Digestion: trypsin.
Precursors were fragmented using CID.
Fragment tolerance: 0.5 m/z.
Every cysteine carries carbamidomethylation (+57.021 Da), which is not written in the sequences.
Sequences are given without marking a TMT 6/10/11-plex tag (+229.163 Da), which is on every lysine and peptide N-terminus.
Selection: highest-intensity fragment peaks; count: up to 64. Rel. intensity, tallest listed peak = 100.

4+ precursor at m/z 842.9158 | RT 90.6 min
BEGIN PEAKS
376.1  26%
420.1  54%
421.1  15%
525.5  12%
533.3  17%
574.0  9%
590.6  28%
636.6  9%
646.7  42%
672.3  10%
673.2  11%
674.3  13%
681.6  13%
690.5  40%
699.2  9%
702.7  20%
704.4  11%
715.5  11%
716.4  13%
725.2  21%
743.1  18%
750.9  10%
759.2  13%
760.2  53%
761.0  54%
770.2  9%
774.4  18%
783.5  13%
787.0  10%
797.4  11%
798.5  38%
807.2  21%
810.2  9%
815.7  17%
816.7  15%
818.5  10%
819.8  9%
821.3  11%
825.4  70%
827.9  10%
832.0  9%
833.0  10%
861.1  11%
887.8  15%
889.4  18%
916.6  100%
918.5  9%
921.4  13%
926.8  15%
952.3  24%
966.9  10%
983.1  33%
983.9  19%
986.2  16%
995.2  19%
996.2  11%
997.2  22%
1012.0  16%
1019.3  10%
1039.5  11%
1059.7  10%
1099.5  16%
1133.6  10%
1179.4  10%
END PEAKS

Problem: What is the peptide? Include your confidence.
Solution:
1. NTESLFEELSSAGSGLIGDVDEGADLLGMGR (confident, 99%)

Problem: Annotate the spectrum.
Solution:
916.6 → y19^2
420.1 → y4
646.7 → y6 or b9^2
690.5 → b10^2
983.1 → b17^2
952.3 → y20^2
774.4 → b5
889.4 → y9
533.3 → y5
421.1 → y4+i
921.4 → b6
1133.6 → y11

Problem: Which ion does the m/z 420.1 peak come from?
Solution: Assignment for m/z 420.1: y4, i.e. the last 4 residues (GMGR), charge 1+.

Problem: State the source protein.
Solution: C-Jun-amino-terminal kinase-interacting protein 4 (SPAG9, O60271), residues 378 to 408.

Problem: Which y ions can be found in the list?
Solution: y4, y5, y9, y11, y19 and y20.